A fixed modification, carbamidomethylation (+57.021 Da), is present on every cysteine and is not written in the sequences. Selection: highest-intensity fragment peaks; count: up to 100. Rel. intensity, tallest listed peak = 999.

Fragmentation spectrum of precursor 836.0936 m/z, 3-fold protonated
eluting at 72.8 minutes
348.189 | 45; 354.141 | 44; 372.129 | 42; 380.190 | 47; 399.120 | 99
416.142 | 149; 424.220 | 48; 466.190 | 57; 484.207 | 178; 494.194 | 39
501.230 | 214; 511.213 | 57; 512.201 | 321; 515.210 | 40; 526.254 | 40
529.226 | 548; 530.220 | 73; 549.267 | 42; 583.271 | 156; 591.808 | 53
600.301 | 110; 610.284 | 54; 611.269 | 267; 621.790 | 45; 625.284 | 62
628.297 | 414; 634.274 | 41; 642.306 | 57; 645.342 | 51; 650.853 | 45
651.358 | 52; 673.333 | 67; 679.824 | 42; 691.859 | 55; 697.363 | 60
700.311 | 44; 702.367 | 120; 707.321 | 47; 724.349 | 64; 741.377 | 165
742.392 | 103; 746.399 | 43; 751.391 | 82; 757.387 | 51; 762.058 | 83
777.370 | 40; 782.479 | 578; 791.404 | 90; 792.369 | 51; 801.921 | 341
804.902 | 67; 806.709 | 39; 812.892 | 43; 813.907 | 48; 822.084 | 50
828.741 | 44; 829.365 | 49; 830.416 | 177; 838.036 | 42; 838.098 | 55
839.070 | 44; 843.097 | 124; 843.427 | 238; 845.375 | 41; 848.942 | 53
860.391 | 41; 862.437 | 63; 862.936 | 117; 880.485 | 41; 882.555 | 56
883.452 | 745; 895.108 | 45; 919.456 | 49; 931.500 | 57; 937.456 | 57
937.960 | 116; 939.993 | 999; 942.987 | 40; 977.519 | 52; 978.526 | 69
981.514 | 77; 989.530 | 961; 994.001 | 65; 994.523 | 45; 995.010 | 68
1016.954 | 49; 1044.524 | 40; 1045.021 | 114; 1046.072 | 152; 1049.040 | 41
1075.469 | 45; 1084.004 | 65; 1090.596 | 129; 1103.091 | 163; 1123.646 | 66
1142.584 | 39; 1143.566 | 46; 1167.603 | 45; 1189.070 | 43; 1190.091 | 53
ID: GDENLVIFNM[Oxidation]NVDAEKEVLNVK
Estimated probability: 90%
Mods: oxidation on M10
Mass error: +6.7 ppm
Bonds covered: 6 of 21
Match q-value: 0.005
From protein: 6-phosphogluconolactonase (EDS130_LOCUS2768, A0A813PYX9)
Order not shown by the fragments: G1-D2, F8-K22
Labelled peaks:
* 883.452 = y15 2+
* 939.993 = y16 2+ +I
* 989.530 = y17 2+ +V
* 1046.072 = y18 2+ +L
* 1103.091 = y19 2+ +N
* 1167.603 = y20 2+ +E
* 416.142 = b4
* 529.226 = b5 +L
* 628.297 = b6 +V
* 741.377 = b7 +I
* 399.120 = b4-NH3
* 511.213 = b5-H2O
* 512.201 = b5-NH3
* 610.284 = b6-H2O
* 611.269 = b6-NH3
* 724.349 = b7-NH3
* 501.230 = a5
* 600.301 = a6
* 830.416 = prec-NH3 3+

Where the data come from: Sample from Adineta vaga. The digesting enzyme was trypsin. Data were collected on timsTOF Pro.